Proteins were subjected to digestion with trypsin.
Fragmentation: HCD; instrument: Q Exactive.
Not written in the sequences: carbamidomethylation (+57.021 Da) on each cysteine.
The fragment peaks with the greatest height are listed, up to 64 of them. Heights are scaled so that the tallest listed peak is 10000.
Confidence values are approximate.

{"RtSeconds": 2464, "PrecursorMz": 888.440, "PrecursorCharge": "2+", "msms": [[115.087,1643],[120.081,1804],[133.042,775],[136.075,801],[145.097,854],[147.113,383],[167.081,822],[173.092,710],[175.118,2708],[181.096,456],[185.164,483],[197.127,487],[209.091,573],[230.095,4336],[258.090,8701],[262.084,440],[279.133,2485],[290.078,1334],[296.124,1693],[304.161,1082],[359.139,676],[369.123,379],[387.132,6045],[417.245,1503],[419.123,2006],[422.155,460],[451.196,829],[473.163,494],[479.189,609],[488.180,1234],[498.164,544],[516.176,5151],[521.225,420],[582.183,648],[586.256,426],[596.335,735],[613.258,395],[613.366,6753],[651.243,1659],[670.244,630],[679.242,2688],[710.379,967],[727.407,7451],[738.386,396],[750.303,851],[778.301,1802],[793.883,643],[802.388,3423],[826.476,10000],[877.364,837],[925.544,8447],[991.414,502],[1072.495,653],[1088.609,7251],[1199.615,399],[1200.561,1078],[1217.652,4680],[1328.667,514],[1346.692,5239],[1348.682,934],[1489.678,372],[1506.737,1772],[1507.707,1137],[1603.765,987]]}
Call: ATPCEEYVVNPVLER
Reliability: very strong
Modified residues: only the fixed ones
Monoisotopic mass: 1774.8560 Da
Share of listed intensity explained: 81%
Backbone bonds with an ion: 11 of 14
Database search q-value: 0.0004
Observed mass: 1774.865 Da
Assignments: y1 at 175.118 | y2 at 304.161 | y3 at 417.245 | y5 at 613.366 | y6 at 727.407 | y7 at 826.476 | y8 at 925.544 | y9 at 1088.609 | y10 at 1217.652 | y11 at 1346.692 | y13 at 1603.765 | y13++ at 802.388 | b2 at 173.092 | y5-NH3 at 596.335 | y6-NH3 at 710.379 | y13-NH3++ at 793.883 | b6-H2O at 670.244 | a2 at 145.097 | PV internal at 197.127 | PC-CO internal at 230.095 | PC internal at 258.090 | CE-CO internal at 262.084 | CE internal at 290.078 | TPC internal at 359.139 | PCE-H2O internal at 369.123 | PCE internal at 387.132 | CEE internal at 419.123 | EEY internal at 422.155 | TPCE internal at 488.180 | PCEE internal at 516.176 | EEYV internal at 521.225 | CEEY internal at 582.183 | PCEEY internal at 679.242 | PCEEYV internal at 778.301 | immonium C(cam) at 133.042 | immonium Y at 136.075